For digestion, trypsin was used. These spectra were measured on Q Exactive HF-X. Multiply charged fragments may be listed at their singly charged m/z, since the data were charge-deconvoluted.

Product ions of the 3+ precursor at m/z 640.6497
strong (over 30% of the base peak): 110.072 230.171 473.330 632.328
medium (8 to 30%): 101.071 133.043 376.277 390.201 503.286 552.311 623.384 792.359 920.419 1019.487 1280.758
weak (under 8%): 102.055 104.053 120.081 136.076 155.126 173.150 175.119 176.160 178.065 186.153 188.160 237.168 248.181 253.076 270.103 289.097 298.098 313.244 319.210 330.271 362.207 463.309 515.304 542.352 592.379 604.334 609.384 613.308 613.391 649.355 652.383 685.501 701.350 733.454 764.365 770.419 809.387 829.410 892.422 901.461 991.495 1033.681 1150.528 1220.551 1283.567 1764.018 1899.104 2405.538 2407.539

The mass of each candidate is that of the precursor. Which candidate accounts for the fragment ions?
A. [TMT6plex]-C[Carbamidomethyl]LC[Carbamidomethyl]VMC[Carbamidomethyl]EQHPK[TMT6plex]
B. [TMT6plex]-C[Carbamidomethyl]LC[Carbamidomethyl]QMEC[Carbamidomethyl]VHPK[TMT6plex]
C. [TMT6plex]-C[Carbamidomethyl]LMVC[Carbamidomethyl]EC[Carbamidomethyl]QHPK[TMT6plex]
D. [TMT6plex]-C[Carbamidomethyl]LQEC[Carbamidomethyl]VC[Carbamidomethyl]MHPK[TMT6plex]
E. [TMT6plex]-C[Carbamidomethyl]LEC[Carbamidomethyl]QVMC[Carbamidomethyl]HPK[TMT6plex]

Answer: E

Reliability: 0.99
Explained peaks: 101.071 [imm Q], 102.055 [imm E], 104.053 [imm M], 110.072 [imm H], 133.043 [imm C(cam)], 230.171 [whole tag], 237.168 [y2²⁺], 270.103 [int. C[Carbamidomethyl]H-CO], 289.097 [int. C[Carbamidomethyl]Q], 298.098 [int. C[Carbamidomethyl]H], 362.207 [a1], 376.277 [y1], 390.201 [b1], 473.330 [y2], 503.286 [b2], 592.379 [y3-H2O], 604.334 [a3], 632.328 [b3], 764.365 [a4], 770.419 [y4], 792.359 [b4], 892.422 [a5], 901.461 [y5], 920.419 [b5], 991.495 [a6], 1019.487 [b6], 1150.528 [b7]